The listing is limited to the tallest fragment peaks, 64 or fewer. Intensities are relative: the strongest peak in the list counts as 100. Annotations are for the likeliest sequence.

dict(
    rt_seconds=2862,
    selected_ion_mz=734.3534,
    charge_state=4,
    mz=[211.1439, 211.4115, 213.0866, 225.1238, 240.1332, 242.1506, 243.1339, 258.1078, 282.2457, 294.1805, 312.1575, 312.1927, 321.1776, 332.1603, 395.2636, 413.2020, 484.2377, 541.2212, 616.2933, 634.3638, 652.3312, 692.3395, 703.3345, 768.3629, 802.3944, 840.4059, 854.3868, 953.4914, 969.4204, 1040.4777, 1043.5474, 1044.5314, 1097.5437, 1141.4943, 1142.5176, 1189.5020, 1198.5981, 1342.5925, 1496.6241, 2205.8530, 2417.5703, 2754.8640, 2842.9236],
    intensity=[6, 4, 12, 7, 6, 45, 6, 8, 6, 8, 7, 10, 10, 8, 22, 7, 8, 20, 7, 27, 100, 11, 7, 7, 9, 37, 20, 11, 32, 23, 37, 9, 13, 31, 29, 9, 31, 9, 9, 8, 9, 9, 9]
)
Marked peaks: [(211.1439, "PI internal"), (213.0866, "PD internal"), (225.1238, "b2-NH3"), (240.1332, "AAP internal"), (242.1506, "b2"), (258.1078, "GAE internal"), (294.1805, "PIT-H2O internal"), (312.1927, "PIT internal"), (321.1776, "y3"), (332.1603, "PAY internal"), (484.2377, "y4"), (652.3312, "y6"), (692.3395, "b14++"), (840.4059, "y17++"), (854.3868, "y8"), (969.4204, "y9"), (1043.5474, "b10"), (1141.4943, "y11"), (1342.5925, "b27-NH3++")]
Putative IDs:
1. IQVSSEKEAAPDAGAEPITADSDPAYSSK, highly likely, 90%
Modified residues: none; Chemical formula: C124H196N32O50; Calculated mass: 2933.3778 Da; Error: +2.3 ppm; Backbone bonds with an ion: 10 of 28; Organism: Homo sapiens; Observed mass: 2933.384 Da; Order taken from the database: I1-Q2, V3-A10, P11-D12, A13-G14, A15-I18, T19-A20, S22-D23, P24-A25, S27-K29

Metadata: Sample: Homo sapiens. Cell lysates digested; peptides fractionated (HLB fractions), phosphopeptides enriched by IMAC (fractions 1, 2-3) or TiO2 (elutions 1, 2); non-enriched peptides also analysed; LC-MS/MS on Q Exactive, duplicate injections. Recorded for this sample: material: cultured colon cancer cells; method: Q Exactive LC-MS/MS. The peptides come from proteins digested with trypsin. Precursor fragmentation: HCD.